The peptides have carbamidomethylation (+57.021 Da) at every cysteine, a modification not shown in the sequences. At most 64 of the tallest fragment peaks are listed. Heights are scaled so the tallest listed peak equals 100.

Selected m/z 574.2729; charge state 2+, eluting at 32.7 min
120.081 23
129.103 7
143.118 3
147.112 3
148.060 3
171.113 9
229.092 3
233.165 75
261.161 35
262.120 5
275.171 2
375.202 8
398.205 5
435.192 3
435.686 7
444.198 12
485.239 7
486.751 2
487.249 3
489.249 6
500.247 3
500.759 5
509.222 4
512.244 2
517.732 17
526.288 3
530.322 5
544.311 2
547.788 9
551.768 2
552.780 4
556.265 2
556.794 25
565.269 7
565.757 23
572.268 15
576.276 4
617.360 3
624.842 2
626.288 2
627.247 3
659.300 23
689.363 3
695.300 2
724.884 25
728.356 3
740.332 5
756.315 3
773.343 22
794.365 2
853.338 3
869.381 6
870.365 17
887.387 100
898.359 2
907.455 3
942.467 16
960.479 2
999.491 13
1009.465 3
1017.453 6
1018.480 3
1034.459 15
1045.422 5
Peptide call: LFNNSSSHLE [confident, 99%]
Chemical formula: C49H74N14O18; Calculated mass: 1146.5306 Da; Precursor neutral mass: 1146.531 Da
Identified fragments:
887.387	b8
233.165	a2
261.161	b2
565.757	p-NH3^2
659.300	y6
120.081	immonium F
773.343	y7
870.365	b8-NH3
517.732	y9^2
1034.459	y9
572.268	y5
444.198	b8^2
375.202	b3
565.269	p-H2O^2
435.686	b8-NH3^2
485.239	y4
869.381	b8-H2O
489.249	b4
398.205	y3
262.120	internal-FN
576.276	b5
509.222	y9-NH3^2
756.315	y7-NH3
435.192	b8-H2O^2
148.060	y1
229.092	internal-NN

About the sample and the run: Material from Homo sapiens was analysed. Fragmentation | HCD.